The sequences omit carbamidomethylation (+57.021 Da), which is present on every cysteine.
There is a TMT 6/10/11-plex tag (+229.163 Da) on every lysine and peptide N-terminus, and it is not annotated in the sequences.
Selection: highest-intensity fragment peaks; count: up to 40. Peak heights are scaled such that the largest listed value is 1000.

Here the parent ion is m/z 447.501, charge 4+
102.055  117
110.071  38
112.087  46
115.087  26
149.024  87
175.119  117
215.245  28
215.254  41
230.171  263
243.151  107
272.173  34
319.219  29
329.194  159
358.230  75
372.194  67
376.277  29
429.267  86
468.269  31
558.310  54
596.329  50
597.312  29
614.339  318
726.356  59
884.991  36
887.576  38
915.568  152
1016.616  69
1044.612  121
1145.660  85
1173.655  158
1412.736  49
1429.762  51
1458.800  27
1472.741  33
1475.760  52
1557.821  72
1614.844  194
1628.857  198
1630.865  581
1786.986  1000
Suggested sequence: QAEKEEERGPR, very strong, 99%
Modified residues: only the fixed ones
Elemental formula: C69[13C]8H129N21[15N]2O25
Monoisotopic mass: 1785.9739 Da
Bonds covered: 10 of 10
From protein: Polyribonucleotide 5'-hydroxyl-kinase Clp1 (CLP1, Q92989)
Taxon: Homo sapiens
Marked peaks: 102.055 [immonium E], 112.087 [immonium R-NH3], 175.119 [y1], 230.171 [intact tag], 243.151 [y4^2], 272.173 [y2], 329.194 [y3], 358.230 [b1], 372.194 [y6^2], 429.267 [b2], 468.269 [y4-NH3], 558.310 [b3], 596.329 [y5-H2O], 597.312 [y5-NH3], 614.339 [y5], 726.356 [y6-NH3], 887.576 [a4], 915.568 [b4], 1016.616 [a5], 1044.612 [b5], 1145.660 [a6], 1173.655 [b6], 1412.736 [y10-NH3], 1429.762 [y10], 1458.800 [b8], 1786.986 [prec]

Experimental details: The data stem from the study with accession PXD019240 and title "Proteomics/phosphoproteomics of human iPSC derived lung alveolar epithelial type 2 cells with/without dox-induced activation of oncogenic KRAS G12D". Sample origin: Homo sapiens. Conditions of this sample: strain: iPSC line with NKX2-1 GFP and SFTPC tdTomato reporters; material: iPSC-derived alveolar epithelial type 2 cells; genotype: doxycycline-inducible KRAS G12D in AAVS1; extract: whole proteome; tmt mix: doxycycline vs vehicle. The sample was digested using trypsin. Instrument for these spectra: Q Exactive HF-X. Where isotope peaks gave a fragment's charge, it was converted to its singly charged m/z.